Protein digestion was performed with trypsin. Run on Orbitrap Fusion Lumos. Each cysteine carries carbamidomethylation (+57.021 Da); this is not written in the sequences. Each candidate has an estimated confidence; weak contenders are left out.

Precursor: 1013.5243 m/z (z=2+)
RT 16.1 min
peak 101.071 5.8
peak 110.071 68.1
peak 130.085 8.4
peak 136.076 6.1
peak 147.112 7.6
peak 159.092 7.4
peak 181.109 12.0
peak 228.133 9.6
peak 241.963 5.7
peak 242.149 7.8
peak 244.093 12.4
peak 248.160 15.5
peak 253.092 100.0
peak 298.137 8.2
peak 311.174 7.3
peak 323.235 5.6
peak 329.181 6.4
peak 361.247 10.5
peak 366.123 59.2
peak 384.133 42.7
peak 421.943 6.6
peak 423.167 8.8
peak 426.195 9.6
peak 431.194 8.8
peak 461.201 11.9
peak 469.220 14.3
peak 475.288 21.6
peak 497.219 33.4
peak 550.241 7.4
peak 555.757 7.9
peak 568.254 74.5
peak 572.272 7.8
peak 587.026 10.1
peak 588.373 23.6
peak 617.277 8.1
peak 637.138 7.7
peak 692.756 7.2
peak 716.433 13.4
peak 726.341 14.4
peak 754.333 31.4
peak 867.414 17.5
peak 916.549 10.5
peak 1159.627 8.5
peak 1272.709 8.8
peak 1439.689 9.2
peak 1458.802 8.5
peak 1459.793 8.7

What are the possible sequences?
HDMLAWINESLQLNLTK
Conf.: 99%

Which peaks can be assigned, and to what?
imm(Q)	101.071
imm(H)	110.071
y1-NH3	130.085
y1	147.112
imm(W)	159.092
internal-IN	228.133
internal-LQ	242.149
internal-NE	244.093
y2	248.160
b2	253.092
internal-SLQ	329.181
y3	361.247
b3-H2O	366.123
b3	384.133
internal-DMLA	431.194
a4	469.220
y4	475.288
b4	497.219
b5-H2O	550.241
b9++	555.757
b5	568.254
y5	588.373
y6	716.433
a6	726.341
b6	754.333
b7	867.414
y8	916.549
y10	1159.627
y11	1272.709
y12	1458.802
y12 isotope	1459.793

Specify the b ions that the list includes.
b2, b3, b4, b5, b6, b7 and b9.

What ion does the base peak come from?
Peak m/z 253.092 -> b2: the first 2 residues (HD), charge 1+.

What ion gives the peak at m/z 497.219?
m/z 497.219 represents b4, namely the first 4 residues (HDML), charge 1+.

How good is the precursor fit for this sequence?
theoretical_mz=1013.5249; error=-0.6 ppm.